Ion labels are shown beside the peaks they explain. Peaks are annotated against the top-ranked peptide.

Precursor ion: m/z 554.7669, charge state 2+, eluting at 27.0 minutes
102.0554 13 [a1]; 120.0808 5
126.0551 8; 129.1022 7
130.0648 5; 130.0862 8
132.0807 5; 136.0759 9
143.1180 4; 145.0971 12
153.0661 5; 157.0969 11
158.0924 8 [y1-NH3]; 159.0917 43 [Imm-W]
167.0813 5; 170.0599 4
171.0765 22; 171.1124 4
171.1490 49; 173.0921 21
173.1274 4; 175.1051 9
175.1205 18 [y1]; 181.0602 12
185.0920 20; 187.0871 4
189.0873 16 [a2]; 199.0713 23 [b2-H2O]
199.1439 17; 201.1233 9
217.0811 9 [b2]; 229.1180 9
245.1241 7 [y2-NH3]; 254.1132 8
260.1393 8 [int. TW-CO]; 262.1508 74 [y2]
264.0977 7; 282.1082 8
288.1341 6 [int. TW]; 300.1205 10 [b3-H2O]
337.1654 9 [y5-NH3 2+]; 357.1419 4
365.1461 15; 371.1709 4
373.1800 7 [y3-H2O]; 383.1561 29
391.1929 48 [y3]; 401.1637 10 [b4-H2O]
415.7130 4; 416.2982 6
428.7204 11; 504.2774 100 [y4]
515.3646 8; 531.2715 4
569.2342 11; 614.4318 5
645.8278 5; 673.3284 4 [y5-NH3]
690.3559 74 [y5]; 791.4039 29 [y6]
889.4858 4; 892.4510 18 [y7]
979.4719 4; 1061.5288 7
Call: ESTTWLESR
Assignment confidence: high
Chemical formula: C47H73N13O18; Explained intensity: 56%; Bond coverage: 7 of 8; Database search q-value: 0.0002; Taxon: Salmo salar; Precursor neutral mass: 1107.519 Da; Order not shown by the fragments: E1-S2
Apparently also in the isolation window: VVTAVEGDC(cam)DVVLRK, charge 3, m/z 553.96; its peaks: b2 at 199.14, y3 at 416.30, y4 at 515.36, y5 at 614.43, y7 at 889.49

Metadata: Species: Salmo salar. Experimental condition: material: blood serum. The proteins were cleaved with trypsin. Recorded with HCD fragmentation (instrument: Q Exactive).